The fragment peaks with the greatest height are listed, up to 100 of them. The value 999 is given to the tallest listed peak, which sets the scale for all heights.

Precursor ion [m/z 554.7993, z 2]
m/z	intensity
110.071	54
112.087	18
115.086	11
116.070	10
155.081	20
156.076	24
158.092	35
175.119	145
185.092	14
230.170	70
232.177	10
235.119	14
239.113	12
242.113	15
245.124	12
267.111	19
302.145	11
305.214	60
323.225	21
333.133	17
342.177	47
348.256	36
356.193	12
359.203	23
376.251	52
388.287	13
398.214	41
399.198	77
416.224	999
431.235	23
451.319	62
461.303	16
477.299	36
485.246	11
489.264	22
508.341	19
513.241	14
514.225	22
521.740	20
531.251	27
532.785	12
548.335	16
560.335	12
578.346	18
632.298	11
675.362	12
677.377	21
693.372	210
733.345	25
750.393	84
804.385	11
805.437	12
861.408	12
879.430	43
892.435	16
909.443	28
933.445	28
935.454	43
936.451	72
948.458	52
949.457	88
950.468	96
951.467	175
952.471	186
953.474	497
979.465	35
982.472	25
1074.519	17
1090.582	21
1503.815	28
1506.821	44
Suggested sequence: (tmtpro)-ATTN(deam)GPSR
How sure: 0.99
PTMs: a TMTpro tag on the N-terminus and deamidation on N4 | Molecular formula: C39[13C]7H78N12[15N]2O17 | Mass error: -0.4 ppm | Cleavages seen: 6 of 7
Peak assignments: y4 = 416.224 | b4 = 693.372 | y1 = 175.119 | b5 = 750.393 | y4-NH3 = 399.198 | intact tag = 305.214 | b1 = 376.251 | y3-NH3 = 342.177 | y4-H2O = 398.214 | a1 = 348.256 | b2 = 477.299 | y1-NH3 = 158.092 | y5 = 531.251 | y7 = 733.345 | y3 = 359.203 | y5-NH3 = 514.225 | int. GP = 155.081 | R-NH3 immonium = 112.087 | b3 = 578.346 | int. GPS = 242.113 | int. PS = 185.092 | y5-H2O = 513.241 | y2-NH3 = 245.124 | b4-H2O = 675.362 | b3-H2O = 560.335 | y6 = 632.298

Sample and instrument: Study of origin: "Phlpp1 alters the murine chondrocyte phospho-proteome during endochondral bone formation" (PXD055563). The sample was prepared from Mus musculus. Experimental condition: material: chondrocytes; extract: total protein (unenriched); fraction: 03. The digesting enzyme was trypsin. Instrument = Orbitrap Fusion Lumos.